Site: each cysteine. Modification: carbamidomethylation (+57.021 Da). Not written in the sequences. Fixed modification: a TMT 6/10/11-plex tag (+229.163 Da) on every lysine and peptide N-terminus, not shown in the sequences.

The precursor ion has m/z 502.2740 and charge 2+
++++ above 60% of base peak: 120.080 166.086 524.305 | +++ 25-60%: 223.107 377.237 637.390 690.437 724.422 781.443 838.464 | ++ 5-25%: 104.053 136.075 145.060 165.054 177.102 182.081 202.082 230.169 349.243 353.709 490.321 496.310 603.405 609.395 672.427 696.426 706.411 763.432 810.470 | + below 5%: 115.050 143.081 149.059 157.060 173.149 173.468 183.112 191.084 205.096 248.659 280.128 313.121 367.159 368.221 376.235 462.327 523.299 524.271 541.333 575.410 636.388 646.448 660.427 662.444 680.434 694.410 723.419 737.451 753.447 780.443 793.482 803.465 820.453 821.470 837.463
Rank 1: FFLSGGF - 99%
Chemical formula: C48[13C]4H71N8[15N]O11; Calculated monoisotopic mass: 1002.5378 Da; Intensity explained: 73%; Protein: ATP synthase subunit delta, mitochondrial (CTHT_0024170, G0S5B0); Species: Chaetomium thermophilum; Neutral mass: 1002.533 Da; Peptide ends: one end was not made by the enzyme; Order taken from the database: none
Fragment annotation: 115.050 GG internal, 120.080 F immonium, 145.060 SG internal, 166.086 y1, 202.082 SGG internal, 205.096 y2-H2O, 223.107 y2, 230.169 whole tag, 280.128 y3, 349.243 a1, 367.159 y4, 377.237 b1, 496.310 a2, 524.305 b2, 609.395 a3, 637.390 b3, 696.426 a4, 706.411 b4-H2O, 724.422 b4, 753.447 a5, 763.432 b5-H2O, 781.443 b5, 810.470 a6, 820.453 b6-H2O, 838.464 b6

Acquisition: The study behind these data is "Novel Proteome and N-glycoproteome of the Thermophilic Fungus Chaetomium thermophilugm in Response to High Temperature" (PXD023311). Sampled organism(s): Thermochaetoides thermophila. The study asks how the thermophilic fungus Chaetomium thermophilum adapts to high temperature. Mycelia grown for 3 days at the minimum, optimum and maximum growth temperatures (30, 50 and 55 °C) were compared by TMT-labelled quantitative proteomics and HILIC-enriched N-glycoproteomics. Recorded for this sample: strain: CGMCC 3.17990; material: mycelium; medium: CCM medium; time: 3 days growth; temperature: 30, 50 and 55 °C mixed in one TMT set; fraction: 11. The proteins underwent trypsin digestion. MS2 spectra: HCD, acquired on Q Exactive Plus.